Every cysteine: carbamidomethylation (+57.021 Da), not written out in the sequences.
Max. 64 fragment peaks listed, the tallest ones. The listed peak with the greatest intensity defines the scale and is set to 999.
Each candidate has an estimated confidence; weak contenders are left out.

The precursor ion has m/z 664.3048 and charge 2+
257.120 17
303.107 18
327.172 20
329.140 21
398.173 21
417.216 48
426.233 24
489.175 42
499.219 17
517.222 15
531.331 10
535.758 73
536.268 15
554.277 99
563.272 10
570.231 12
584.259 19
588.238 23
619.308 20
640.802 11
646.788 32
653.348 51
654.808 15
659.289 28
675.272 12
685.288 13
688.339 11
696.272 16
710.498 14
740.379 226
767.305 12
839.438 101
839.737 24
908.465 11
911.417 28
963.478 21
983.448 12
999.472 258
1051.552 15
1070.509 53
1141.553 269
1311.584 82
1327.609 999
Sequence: GEAACVSVHGANR
P(correct): 99%
Molecular formula: C52H86N20O19S
Theoretical neutral mass: 1326.6099 Da
Backbone bonds with an ion: 8 of 12
Source protein: Succinate dehydrogenase [ubiquinone] flavoprotein subunit, mitochondrial (PDIGIT_LOCUS4577, A0A9W4XH75)
Peptide ends: one end was not made by the enzyme
Residues whose order the peaks leave open: G1-E2, G10-R13
Identified fragments: y(6)^2+ at 327.172 | b(4) at 329.140 | y(4) at 417.216 | b(5) at 489.175 | y(10)^2+ at 535.758 | y(5) at 554.277 | b(6)-H2O at 570.231 | b(6) at 588.238 | y(6) at 653.348 | b(7) at 675.272 | y(7) at 740.379 | y(8) at 839.438 | b(9) at 911.417 | y(9) at 999.472 | y(10) at 1070.509 | y(11) at 1141.553 | prec at 1327.609

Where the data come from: The sample material stems from Periconia digitata. Experimental condition: strain: Y3 (CNCM I-4278); material: mycelium. The proteins were cleaved with trypsin. The experiment used timsTOF Pro as its mass spectrometer.